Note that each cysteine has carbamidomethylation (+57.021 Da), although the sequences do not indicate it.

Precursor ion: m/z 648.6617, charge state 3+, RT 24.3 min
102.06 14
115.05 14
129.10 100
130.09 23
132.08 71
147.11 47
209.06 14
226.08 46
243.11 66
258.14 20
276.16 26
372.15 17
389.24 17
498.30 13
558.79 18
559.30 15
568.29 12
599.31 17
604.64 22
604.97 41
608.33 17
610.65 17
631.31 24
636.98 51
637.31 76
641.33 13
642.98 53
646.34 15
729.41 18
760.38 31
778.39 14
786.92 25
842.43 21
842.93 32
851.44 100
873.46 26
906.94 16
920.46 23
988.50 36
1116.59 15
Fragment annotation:
mz,ion
102.06,imm E
129.10,y1-H2O
130.09,y1-NH3
147.11,y1
226.08,b2-NH3
243.11,b2
258.14,y2-H2O
276.16,y2
372.15,b3
389.24,y3
558.79,y9^2
608.33,y10^2
610.65,y15^3
642.98,precursor-NH3^3
646.34,y5
729.41,y12^2
760.38,y6
778.39,y13-NH3^2
786.92,y13^2
842.43,y14-H2O^2
842.93,y14-NH3^2
851.44,y14^2
873.46,y7
906.94,y15-NH3^2
988.50,y8
1116.59,y9
Peptide call: NQEDNKVKDLNQEIEK (confidence 99%)
PTMs: none
Explained intensity: 67%
Bonds covered: 13 of 15
Source protein: Leucine zipper protein 1 (LUZP1, Q86V48)
Position in protein: 282-297

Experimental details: Source species: Homo sapiens. Conditions of this sample: strain: HUVEC; material: endothelial cell lysate immunoprecipitate; treatment: VEGF; time: 60 min; method: nanoLC-MS/MS Q Exactive, label-free DDA. Proteins were subjected to digestion with trypsin. Tandem mass spectra were obtained by HCD.